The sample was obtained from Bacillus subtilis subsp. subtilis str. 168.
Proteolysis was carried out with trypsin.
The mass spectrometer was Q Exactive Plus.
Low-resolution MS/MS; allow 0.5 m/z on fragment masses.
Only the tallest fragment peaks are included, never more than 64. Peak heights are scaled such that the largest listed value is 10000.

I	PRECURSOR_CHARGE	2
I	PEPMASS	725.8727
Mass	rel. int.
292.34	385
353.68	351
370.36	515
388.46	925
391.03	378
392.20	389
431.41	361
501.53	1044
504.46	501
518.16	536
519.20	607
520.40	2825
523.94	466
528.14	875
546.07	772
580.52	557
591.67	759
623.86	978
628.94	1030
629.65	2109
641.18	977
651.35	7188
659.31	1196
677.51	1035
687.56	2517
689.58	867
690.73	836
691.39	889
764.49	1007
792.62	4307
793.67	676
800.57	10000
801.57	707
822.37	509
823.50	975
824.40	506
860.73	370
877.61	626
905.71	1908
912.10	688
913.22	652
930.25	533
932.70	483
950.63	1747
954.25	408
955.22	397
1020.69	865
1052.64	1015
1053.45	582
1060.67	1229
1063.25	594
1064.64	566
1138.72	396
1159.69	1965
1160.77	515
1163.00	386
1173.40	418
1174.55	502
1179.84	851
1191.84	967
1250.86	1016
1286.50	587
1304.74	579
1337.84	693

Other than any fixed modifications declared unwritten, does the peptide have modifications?
No, none.

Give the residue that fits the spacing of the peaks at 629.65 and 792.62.
Gap 162.97: tyrosine (Y), residue mass 163.06.

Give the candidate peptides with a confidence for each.
ISDDDLYQLQLK
Estimated confidence: high
Alternatives: -

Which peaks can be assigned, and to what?
mz,ion
792.62,y6
629.65,y5
905.71,y7
950.63,b8
501.53,y4
1250.86,y10
1191.84,b10
388.46,y3
1020.69,y8
1337.84,y11
793.67,y6 isotope
1304.74,b11
370.36,y3-H2O
932.70,b8-H2O
431.41,b4